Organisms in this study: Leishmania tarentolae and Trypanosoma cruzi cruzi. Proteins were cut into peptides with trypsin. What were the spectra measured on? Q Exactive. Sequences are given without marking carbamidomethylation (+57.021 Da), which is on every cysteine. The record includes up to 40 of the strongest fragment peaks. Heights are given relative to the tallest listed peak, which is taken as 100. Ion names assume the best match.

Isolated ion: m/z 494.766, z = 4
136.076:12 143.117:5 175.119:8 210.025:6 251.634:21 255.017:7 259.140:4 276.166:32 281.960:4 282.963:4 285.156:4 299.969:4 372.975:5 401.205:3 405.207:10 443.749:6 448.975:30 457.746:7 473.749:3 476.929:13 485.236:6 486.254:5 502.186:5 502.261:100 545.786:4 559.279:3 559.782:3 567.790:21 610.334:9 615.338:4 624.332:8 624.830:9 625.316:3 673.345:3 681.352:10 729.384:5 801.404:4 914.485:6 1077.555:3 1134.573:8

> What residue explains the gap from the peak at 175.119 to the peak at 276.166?
The gap is 101.047, which matches threonine (T), residue mass 101.048.

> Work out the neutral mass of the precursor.
1975.035 Da, calculated as (m/z − 1.00728) × 4.

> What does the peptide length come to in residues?
Residue count: 16.

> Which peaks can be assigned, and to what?
y1+ 175.119 | y2+ 276.166 | y3+ 405.207 | y4+ 502.261 | y4++ 251.634 | y5+ 615.338 | y6+ 729.384 | b6+ 801.404 | b6++ 401.205 | b7+ 914.485 | b7++ 457.746 | b8+ 1077.555 | b9+ 1134.573 | b9++ 567.790 | b10++ 624.332 | b11++ 681.352 | y2-NH3+ 259.140 | y4-NH3+ 485.236 | b9-NH3++ 559.279 | int. GIN 285.156 | Imm-Y 136.076 | b9-NH3++ iso1 559.782 | b10++ iso1 624.830

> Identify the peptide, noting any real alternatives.
KRQEQMLYGINIPETR, confident, 99%

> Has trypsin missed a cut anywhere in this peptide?
2, C-terminal to K1 and R2.